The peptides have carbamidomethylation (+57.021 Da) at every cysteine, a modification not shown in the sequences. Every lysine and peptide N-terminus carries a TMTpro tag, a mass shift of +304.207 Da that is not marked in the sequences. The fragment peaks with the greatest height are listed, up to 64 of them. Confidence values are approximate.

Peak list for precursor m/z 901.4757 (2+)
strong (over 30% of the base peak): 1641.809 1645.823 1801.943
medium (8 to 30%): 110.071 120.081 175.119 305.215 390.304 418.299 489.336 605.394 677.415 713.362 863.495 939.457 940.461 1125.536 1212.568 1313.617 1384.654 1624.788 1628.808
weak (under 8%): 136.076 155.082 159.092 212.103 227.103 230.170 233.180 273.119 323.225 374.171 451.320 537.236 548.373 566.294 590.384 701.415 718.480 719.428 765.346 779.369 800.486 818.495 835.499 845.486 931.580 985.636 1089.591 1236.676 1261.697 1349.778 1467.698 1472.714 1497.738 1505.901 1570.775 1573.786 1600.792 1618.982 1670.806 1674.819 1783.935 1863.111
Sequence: LATSWPEFYIDR
Match confidence: very strong, 99%
Not ruled out: none
Formula: C79[13C]7H125N17[15N]2O23
Calculated monoisotopic mass: 1800.9371 Da
Mass error: -0.2 ppm
Cleavages seen: 8 of 11
Order not fixed by the main ion series: P6-E7, Y9-D11
Peak annotations: 120.081 -> F immonium; 136.076 -> Y immonium; 159.092 -> W immonium; 175.119 -> y1; 273.119 -> y2-NH3; 305.215 -> intact tag; 374.171 -> int. PEF; 390.304 -> a1; 418.299 -> b1; 489.336 -> b2; 537.236 -> int. PEFY; 566.294 -> y4; 590.384 -> b3; 677.415 -> b4; 713.362 -> y5; 765.346 -> int. PEFYID; 835.499 -> a5; 845.486 -> b5-H2O; 863.495 -> b5; 939.457 -> y7; 940.461 -> y7 iso1; 1089.591 -> b7; 1125.536 -> y8; 1212.568 -> y9; 1313.617 -> y10; 1384.654 -> y11; 1801.943 -> parent

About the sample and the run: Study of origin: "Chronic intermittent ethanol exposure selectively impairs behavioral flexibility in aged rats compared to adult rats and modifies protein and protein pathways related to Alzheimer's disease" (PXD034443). In terms of species, the sample is from Rattus norvegicus. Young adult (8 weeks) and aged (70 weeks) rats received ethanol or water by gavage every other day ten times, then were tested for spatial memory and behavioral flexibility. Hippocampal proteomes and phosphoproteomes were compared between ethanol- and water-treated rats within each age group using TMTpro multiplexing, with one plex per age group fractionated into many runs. Sample conditions: material: hippocampus; time: young adult (8 weeks old at start); tmt mix: ethanol gavage and water gavage rats; fraction: 8. The protease used was trypsin. These spectra were measured on Q Exactive HF.